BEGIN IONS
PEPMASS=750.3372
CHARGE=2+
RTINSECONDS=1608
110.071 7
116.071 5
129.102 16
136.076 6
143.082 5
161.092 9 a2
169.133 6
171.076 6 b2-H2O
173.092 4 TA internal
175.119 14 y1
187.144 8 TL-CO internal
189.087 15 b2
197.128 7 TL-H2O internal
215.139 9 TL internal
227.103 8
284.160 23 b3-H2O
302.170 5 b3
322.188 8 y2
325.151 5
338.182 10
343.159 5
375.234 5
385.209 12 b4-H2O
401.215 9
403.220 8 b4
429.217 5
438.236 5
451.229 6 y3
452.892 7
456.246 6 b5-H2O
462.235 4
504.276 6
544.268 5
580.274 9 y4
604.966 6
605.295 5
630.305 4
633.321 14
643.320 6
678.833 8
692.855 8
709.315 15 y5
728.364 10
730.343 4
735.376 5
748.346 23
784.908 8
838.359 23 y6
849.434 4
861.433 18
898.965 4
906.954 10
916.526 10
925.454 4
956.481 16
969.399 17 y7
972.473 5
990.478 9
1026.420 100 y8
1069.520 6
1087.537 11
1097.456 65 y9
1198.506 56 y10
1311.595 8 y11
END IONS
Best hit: STLTAGMEEEEFR (prob. 0.99)
Modifications: none | Molecular formula: C62H98N16O25S | Calculated monoisotopic mass: 1498.6610 Da | Matched intensity: 58% | From protein: Capsular exopolysaccharide family (Amuc_1413, B2UKW3) | Species: Akkermansia muciniphila

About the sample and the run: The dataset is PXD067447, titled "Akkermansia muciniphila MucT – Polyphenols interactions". The sample under study is from Akkermansia muciniphila ATCC BAA-835. Experimental condition: strain: MucT (ATCC BAA-835); material: cells; medium: basal medium; treatment: vehicle control; time: 12 h. Proteolysis was carried out with trypsin. MS/MS on Orbitrap Exploris 480, fragmentation by HCD.